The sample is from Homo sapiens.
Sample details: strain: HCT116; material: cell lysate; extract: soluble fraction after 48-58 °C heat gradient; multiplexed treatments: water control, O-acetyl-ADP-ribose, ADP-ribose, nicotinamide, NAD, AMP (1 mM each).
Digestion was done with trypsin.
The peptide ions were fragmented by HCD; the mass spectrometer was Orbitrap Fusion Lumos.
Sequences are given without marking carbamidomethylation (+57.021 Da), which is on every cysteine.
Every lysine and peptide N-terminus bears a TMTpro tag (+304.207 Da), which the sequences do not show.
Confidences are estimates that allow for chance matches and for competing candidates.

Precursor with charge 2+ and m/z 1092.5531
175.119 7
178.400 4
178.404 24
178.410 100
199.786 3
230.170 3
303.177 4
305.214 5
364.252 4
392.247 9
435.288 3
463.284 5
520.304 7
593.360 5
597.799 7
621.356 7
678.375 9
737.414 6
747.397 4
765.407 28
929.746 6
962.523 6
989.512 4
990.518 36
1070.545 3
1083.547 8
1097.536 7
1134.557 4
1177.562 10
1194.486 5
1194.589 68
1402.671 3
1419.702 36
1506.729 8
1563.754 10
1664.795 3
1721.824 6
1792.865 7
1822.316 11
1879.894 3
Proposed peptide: SAGTGSPQPPSFTYAQQR
Reliability: very strong
Not ruled out: -
PTMs: only the fixed ones
Elemental formula: C89[13C]7H147N25[15N]2O31
Backbone bonds with an ion: 10 of 17
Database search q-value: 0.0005
Measured neutral mass: 2183.092 Da
Termini: one end was not made by the enzyme
Order not fixed by the main ion series: P7-Q8, P10-Q16
Ions assigned: 1194.589 is y(10), 990.518 is b(8), 1419.702 is y(12), 765.407 is b(6), 1563.754 is y(14), 1177.562 is y(10)-NH3, 392.247 is b(1), 678.375 is b(5), 1506.729 is y(13), 1083.547 is p-H2O^2, 520.304 is b(3), 1097.536 is y(9), 621.356 is b(4), 597.799 is y(10)^2, 1792.865 is y(17), 175.119 is y(1), 962.523 is a(8), 1721.824 is y(16), 737.414 is a(6), 593.360 is a(4), 305.214 is intact tag, 463.284 is b(2), 364.252 is a(1), 303.177 is y(2), 747.397 is b(6)-H2O, 1402.671 is y(12)-NH3, 435.288 is a(2), 1664.795 is y(15), 1070.545 is b(9)-NH3